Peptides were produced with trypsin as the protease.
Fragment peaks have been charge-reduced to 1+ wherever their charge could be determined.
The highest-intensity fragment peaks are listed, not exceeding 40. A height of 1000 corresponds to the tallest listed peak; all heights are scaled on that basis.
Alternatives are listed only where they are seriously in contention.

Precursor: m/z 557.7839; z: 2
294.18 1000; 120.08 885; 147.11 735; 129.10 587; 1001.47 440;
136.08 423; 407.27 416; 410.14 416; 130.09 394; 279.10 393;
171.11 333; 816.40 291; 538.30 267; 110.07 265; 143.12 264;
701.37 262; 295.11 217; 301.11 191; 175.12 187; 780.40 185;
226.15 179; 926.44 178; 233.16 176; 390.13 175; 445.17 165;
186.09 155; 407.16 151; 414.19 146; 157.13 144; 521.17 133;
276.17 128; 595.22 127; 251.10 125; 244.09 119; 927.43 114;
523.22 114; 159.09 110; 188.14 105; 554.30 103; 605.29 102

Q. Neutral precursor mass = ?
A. 1113.553 Da, from (m/z − 1.00728) × 2.

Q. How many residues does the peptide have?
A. The peptide has 9 residues.

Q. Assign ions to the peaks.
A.
imm. F 120.08
y1-H2O 129.10
y1-NH3 130.09
imm. Y 136.08
a2 143.12
y1 147.11
b2 171.11
GQ internal 186.09
QD internal 244.09
DY-CO internal 251.10
y2-H2O 276.17
DY internal 279.10
y2 294.18
YM internal 295.11
GQD internal 301.11
QDY internal 407.16
y3 407.27
DYM internal 410.14
DYMI internal 523.22
y4 538.30
y5 701.37
y6 816.40
y7-H2O 926.44
y7-NH3 927.43
y8 1001.47

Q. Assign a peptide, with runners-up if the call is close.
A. LGQDYMIFK 99%

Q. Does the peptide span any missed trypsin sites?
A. Missed sites: 0.